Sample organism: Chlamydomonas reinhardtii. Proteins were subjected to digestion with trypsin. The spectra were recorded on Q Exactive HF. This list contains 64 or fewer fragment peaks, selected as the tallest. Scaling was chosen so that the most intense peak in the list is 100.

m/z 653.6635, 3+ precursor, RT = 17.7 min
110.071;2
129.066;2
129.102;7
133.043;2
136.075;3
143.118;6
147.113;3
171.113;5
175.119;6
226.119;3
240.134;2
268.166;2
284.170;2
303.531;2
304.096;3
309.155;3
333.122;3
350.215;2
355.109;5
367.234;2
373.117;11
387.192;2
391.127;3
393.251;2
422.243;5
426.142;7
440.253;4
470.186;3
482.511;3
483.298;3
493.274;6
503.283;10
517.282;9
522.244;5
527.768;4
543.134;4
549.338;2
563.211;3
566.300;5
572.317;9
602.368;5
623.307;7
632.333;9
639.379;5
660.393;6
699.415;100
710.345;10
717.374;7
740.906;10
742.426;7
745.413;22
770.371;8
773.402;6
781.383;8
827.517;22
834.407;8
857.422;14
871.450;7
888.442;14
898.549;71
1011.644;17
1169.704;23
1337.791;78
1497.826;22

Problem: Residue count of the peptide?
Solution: Residue count: 19.

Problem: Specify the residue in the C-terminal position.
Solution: R, arginine.

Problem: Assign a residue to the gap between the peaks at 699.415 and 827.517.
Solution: The spacing of 128.102 matches lysine (K), whose residue mass is 128.095.

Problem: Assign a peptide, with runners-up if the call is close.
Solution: {"EC(+57.02)TAC(+57.02)PAGTIAKPAALTAR": 0.99}

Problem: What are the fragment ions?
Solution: y7 at 699.415, y14 at 1337.791, y9 at 898.549, y12 at 1169.704, y15 at 1497.826, y8 at 827.517, y10 at 1011.644, b17(2+) at 857.422, b3-18 at 373.117, y15-17(2+) at 740.906, y1 at 175.119, y14-18(2+) at 660.393, y6 at 602.368, int. PAGTI at 440.253, b3 at 391.127, int. C(+57.02)TA at 333.122, int. PAG at 226.119, int. PAA at 240.134, int. AG at 129.066, C(cam) immonium at 133.043, y7(2+) at 350.215

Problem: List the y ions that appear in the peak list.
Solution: y1, y6, y7, y8, y9, y10, y12, y14 and y15.

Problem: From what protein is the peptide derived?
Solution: Mastigoneme-like protein (Q8LRM7), residues 1250 to 1268 (shared; other genes: 1).

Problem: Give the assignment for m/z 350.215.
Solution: That peak, m/z 350.215, is y7(2+): the last 7 residues (PAALTAR), charge 2+.

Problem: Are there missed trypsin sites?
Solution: Zero missed sites.